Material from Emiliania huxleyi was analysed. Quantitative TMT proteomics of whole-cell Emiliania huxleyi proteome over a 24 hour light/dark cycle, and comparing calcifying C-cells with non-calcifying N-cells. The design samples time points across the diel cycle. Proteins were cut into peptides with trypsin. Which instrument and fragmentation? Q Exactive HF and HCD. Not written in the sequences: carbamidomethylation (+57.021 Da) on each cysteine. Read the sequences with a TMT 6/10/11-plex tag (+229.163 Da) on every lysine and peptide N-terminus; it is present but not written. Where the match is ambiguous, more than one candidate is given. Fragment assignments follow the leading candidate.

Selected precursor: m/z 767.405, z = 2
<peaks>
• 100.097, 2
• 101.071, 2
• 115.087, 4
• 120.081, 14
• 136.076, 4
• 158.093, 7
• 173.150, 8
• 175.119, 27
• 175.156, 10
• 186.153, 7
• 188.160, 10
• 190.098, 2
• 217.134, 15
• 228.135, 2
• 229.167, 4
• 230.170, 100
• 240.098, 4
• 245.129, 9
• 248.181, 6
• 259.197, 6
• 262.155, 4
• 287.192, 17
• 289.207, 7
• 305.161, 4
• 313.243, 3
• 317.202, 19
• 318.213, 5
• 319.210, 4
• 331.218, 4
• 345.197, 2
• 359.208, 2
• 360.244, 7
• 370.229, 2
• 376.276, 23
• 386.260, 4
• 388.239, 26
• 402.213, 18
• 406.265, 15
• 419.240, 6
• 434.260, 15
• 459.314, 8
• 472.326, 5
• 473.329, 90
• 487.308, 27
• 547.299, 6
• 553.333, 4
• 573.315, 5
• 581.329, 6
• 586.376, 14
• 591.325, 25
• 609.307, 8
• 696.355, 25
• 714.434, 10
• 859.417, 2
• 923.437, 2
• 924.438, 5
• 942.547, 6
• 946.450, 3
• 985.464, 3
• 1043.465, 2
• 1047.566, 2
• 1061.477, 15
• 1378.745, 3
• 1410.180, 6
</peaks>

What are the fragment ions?
376.276  y1
473.329  y2
287.192  b1
434.260  b2
581.329  b3
696.355  b4
859.417  b5
946.450  b6
1061.477  b7
1043.465  b7-18
259.197  a1
406.265  a2
553.333  a3
120.081  F immonium
136.076  Y immonium
230.170  whole tag

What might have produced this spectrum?
GFFDYSDPK
Probability: 99%
Lower-ranked matches: none close
Likely co-fragmented peptide: SAVVQIDATPFR, charge 2, m/z 766.94; its peaks: y1 175.119, b2 388.239, y3 419.240, b3 487.308, b4 586.376, y5 591.325, b5 714.434, b7 942.547